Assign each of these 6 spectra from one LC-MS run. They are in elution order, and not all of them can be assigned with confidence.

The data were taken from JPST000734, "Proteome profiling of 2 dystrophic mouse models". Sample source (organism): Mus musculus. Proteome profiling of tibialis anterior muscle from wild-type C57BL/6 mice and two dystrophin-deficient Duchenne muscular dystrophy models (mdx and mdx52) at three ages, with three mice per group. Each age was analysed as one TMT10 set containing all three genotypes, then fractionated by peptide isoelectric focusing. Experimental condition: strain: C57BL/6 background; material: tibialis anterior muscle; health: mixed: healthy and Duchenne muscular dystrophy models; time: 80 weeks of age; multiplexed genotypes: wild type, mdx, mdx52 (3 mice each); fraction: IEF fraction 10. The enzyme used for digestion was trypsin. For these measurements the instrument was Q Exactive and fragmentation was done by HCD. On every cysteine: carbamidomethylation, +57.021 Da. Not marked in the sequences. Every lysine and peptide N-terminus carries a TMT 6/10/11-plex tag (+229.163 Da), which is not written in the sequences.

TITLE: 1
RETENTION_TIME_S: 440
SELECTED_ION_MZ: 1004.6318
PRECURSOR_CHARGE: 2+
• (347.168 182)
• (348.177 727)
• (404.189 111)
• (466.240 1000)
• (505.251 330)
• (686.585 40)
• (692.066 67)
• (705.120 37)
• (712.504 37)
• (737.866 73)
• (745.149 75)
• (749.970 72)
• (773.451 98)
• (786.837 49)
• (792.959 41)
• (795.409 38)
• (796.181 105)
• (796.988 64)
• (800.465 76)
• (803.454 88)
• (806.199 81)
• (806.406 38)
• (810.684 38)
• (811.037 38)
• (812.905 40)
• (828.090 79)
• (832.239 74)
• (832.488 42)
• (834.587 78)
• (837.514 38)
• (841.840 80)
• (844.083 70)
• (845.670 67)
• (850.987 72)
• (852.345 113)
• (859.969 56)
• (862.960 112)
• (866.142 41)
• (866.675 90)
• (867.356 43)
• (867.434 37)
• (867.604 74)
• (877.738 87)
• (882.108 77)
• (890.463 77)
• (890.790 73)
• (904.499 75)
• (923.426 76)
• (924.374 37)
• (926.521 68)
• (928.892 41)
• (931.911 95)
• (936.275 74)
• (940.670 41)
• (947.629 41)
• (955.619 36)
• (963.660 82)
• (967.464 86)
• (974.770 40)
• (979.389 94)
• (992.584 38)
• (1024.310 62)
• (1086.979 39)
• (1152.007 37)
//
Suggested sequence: no reliable match
Precursor neutral mass: 2007.249 Da

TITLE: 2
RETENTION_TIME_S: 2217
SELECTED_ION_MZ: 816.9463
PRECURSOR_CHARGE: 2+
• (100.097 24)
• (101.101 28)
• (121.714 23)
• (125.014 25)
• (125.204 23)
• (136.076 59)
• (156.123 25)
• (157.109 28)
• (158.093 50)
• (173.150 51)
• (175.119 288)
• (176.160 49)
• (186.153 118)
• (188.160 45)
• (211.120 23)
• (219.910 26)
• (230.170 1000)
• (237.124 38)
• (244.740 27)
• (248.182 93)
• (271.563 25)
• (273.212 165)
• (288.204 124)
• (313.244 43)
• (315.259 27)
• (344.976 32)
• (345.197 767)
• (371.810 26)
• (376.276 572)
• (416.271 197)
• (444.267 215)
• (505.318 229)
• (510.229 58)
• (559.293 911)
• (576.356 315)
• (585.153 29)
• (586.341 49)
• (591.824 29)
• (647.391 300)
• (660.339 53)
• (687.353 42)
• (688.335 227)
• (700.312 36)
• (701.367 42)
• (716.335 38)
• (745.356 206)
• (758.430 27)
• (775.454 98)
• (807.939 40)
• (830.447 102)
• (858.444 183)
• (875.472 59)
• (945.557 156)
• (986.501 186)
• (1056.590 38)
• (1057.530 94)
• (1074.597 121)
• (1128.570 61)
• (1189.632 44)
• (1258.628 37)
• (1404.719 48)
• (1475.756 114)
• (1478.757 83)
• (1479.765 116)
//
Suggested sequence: DVDEGLQAAEK (almost certain)
Explained intensity: 73%; Organism: Mus musculus; Precursor neutral mass: 1631.878 Da
Fragment matches: 230.170: whole tag, 345.197: b1, 376.276: y1, 416.271: a2, 444.267: b2, 505.318: y2, 559.293: b3, 576.356: y3, 647.391: y4, 660.339: a4, 688.335: b4, 745.356: b5, 758.430: y5-NH3, 775.454: y5, 807.939: parent-H2O 2+, 830.447: a6, 858.444: b6, 945.557: y7, 986.501: b7, 1056.590: y8-H2O, 1057.530: b8, 1074.597: y8, 1128.570: b9, 1189.632: y9

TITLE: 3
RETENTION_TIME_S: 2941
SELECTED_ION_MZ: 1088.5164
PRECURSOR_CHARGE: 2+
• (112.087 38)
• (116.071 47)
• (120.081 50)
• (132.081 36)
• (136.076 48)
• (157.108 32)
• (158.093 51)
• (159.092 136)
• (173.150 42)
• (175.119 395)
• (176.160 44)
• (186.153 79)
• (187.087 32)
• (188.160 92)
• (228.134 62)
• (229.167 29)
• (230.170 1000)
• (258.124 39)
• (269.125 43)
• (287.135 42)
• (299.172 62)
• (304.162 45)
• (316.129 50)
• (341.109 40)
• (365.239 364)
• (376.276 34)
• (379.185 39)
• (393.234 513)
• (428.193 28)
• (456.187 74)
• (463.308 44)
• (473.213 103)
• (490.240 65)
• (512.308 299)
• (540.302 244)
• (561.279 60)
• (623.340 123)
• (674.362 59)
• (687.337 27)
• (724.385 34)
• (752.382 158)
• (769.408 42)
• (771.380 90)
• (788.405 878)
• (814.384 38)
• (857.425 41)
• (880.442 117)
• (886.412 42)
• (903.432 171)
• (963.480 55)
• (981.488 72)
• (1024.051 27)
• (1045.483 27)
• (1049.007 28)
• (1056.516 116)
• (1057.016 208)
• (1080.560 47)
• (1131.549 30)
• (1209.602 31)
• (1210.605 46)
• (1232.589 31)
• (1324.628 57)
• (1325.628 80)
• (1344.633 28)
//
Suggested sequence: YFM(ox)EQTVEDNLAWER (almost certain)
Explained intensity: 85%; Organism: Mus musculus; Precursor neutral mass: 2175.018 Da
Fragment matches: 112.087: Imm-R-NH3, 120.081: Imm-F, 136.076: Imm-Y, 157.108: y1-H2O, 158.093: y1-NH3, 159.092: Imm-W, 175.119: y1, 228.134: int NL, 230.170: whole tag, 258.124: int AW, 287.135: y2-NH3, 299.172: int NLA, 304.162: y2, 316.129: int WE, 365.239: a1, 393.234: b1, 473.213: y3-NH3, 490.240: y3, 512.308: a2, 540.302: b2, 561.279: y4, 623.340: b3-CH4SO, 674.362: y5, 687.337: b3, 752.382: b4-CH4SO, 771.380: y6-NH3, 788.405: y6, 880.442: b5-CH4SO, 886.412: y7-NH3, 903.432: y7, 981.488: b6-CH4SO, 1045.483: b6, 1056.516: parent-CH4SO 2+, 1057.016: parent-CH4SO 2+ iso1, 1080.560: b7-CH4SO, 1131.549: y9, 1209.602: b8-CH4SO, 1232.589: y10, 1324.628: b9-CH4SO, 1325.628: b9-CH4SO iso1

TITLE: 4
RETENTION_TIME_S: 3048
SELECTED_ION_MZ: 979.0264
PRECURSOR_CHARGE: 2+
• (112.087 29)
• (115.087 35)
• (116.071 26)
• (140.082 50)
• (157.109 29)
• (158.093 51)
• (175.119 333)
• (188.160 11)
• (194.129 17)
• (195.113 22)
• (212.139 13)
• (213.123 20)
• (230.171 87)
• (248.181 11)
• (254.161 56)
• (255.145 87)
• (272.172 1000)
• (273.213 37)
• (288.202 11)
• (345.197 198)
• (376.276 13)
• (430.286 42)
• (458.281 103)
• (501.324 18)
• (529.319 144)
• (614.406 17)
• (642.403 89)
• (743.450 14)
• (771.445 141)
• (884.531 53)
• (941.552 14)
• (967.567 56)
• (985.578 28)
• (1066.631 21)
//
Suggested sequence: DIALEITVTNSPSDPR (almost certain)
Explained intensity: 90%; Precursor neutral mass: 1956.038 Da
Fragment matches: 112.087: Imm-R-NH3, 157.109: y1-H2O, 158.093: y1-NH3, 175.119: y1, 230.171: whole tag, 254.161: y2-H2O, 255.145: y2-NH3, 272.172: y2, 345.197: b1, 430.286: a2, 458.281: b2, 501.324: a3, 529.319: b3, 614.406: a4, 642.403: b4, 743.450: a5, 771.445: b5, 884.531: b6, 967.567: b7-H2O, 985.578: b7, 1066.631: b8-H2O

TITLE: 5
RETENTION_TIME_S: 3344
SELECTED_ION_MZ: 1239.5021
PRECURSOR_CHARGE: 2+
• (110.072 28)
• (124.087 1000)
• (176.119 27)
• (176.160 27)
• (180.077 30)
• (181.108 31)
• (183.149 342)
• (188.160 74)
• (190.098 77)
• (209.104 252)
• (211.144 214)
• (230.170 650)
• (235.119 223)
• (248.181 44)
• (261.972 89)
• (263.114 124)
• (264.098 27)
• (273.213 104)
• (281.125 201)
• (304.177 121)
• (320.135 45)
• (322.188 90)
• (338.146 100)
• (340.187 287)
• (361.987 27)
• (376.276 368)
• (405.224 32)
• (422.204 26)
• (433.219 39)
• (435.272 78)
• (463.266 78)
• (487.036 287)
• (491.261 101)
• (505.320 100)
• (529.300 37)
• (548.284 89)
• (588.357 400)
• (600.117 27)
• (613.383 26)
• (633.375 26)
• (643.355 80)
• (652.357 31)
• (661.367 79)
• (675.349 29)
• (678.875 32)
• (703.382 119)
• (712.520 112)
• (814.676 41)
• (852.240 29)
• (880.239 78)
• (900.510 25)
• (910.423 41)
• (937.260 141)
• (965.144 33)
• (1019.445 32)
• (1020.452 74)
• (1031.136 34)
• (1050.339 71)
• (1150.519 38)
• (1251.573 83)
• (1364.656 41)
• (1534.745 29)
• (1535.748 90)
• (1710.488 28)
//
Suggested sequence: none found
Precursor neutral mass: 2476.990 Da

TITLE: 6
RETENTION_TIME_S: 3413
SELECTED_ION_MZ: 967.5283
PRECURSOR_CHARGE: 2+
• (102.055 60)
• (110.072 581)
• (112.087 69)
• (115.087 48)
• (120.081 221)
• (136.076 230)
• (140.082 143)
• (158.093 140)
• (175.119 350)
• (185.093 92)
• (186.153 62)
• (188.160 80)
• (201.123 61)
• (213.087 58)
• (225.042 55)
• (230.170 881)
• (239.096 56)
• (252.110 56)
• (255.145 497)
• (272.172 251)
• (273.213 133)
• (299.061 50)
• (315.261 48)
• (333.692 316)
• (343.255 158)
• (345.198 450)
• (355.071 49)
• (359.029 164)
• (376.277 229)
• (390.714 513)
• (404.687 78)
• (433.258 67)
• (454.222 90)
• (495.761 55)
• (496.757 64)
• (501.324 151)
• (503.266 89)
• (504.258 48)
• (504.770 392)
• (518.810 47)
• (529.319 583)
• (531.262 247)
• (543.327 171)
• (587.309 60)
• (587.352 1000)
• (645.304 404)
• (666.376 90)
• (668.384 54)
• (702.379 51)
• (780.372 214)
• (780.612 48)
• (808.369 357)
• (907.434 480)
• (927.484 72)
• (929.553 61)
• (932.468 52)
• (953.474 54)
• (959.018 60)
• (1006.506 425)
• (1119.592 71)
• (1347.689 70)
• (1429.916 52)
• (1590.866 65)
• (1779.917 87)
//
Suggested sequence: DGENYVVLLDTTLPR (almost certain)
Explained intensity: 53%; Organism: Mus musculus; Precursor neutral mass: 1933.042 Da
Fragment matches: 102.055: Imm-E, 112.087: Imm-R-NH3, 136.076: Imm-Y, 158.093: y1-NH3, 175.119: y1, 230.170: whole tag, 255.145: y2-NH3, 272.172: y2, 345.198: b1, 503.266: a3, 531.262: b3, 587.352: y5, 645.304: b4, 702.379: y6, 780.372: a5, 808.369: b5, 907.434: b6, 959.018: parent-NH3 2+, 1006.506: b7, 1119.592: b8, 1347.689: b10